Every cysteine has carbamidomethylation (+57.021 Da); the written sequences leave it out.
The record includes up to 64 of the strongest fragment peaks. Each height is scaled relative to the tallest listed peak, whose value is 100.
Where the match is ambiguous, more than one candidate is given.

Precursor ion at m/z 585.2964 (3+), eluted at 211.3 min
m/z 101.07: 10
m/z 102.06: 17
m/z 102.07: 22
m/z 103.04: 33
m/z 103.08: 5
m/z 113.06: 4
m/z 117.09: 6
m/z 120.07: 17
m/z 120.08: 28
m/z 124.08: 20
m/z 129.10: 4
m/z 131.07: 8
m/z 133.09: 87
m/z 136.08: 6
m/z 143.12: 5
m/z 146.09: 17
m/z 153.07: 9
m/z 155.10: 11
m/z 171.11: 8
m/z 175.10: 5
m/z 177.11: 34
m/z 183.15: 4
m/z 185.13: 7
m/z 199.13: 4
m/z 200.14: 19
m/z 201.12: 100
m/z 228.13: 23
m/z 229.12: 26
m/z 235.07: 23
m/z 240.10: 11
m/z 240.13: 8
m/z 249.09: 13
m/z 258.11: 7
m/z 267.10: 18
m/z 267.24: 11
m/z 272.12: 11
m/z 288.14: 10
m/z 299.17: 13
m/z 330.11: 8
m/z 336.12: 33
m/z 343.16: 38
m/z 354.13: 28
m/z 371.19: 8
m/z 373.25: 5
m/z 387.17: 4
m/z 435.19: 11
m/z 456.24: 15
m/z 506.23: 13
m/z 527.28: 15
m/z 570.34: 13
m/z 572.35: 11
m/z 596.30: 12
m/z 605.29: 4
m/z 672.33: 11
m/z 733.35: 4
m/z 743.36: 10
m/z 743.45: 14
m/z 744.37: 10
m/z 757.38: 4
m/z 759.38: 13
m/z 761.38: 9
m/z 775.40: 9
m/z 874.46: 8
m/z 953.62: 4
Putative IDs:
- DINLASFIEQVAVSM[Oxidation]T | 99%
Theoretical neutral mass: 1752.8604 Da; Precursor error: +4.0 ppm; Backbone bonds with an ion: 9 of 15; Protein's organism: Homo sapiens; Neutral mass: 1752.867 Da
Annotated peaks:
Q immonium	101.07
y1-H2O	102.06
y1	120.07
F immonium	120.08
internal VA-CO	143.12
internal VA	171.11
internal LA	185.13
internal IN-CO	200.14
a2	201.12
internal IN	228.13
b2	229.12
internal SM[Oxidation]	235.07
internal EQ-H2O	240.10
y2-H2O	249.09
internal EQ	258.11
y2	267.10
internal NLA	299.17
y3-H2O	336.12
b3	343.16
y3	354.13
internal IEQ	371.19
y4-H2O	435.19
b4	456.24
y5-H2O	506.23
b5	527.28
b6-H2O	596.30
y6-H2O	605.29
y7-H2O	733.35
b7-H2O	743.36
b7	761.38
b8	874.46

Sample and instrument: Source organism: Homo sapiens. Method used for fragmentation: HCD.